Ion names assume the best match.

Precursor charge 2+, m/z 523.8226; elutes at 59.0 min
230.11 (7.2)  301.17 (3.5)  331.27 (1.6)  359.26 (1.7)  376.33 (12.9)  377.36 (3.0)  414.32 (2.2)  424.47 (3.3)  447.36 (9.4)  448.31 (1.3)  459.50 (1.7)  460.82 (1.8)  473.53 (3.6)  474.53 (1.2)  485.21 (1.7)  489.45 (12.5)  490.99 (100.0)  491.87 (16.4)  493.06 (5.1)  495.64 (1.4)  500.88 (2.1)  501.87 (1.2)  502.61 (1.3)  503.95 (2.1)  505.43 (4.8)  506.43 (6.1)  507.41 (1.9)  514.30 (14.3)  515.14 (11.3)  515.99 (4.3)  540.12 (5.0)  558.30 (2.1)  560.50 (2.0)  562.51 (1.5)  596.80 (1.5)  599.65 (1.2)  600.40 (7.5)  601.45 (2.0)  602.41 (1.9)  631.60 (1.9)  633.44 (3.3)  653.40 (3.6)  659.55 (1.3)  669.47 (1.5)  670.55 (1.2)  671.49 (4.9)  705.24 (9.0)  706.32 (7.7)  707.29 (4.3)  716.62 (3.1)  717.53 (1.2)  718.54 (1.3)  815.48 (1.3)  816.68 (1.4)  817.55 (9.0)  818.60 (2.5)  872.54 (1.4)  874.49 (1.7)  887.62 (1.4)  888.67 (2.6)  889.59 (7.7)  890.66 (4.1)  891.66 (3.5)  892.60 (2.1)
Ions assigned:
376.33	y1 +K(+229.16)
489.45	y2 +L
716.62	y5 +GGL
817.55	y6 +T
473.53	y7++ +Q
230.11	b2 +TQ
558.30	b6
671.49	b7 +L
653.40	b7-H2O
377.36	y1 iso1
717.53	y5 iso1
818.60	y6 iso1
Suggested sequence: TQTGGLLK(+229.16)
Reliability: very high
Close rivals: none found
Chemical formula: C43[13C]4H84N11[15N]O14
Share of listed intensity explained: 19%
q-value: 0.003
Observed mass: 1045.631 Da

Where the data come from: In terms of species, the sample is from Synechococcus elongatus PCC 7942 = FACHB-805. The sample: strain: PCC 7942; time: dusk; extract: insoluble pellet fraction. Protein cleavage by trypsin. The spectra come from Orbitrap Fusion Lumos, and fragmentation was by CID. The fragment scans are low resolution (about ±0.5 m/z).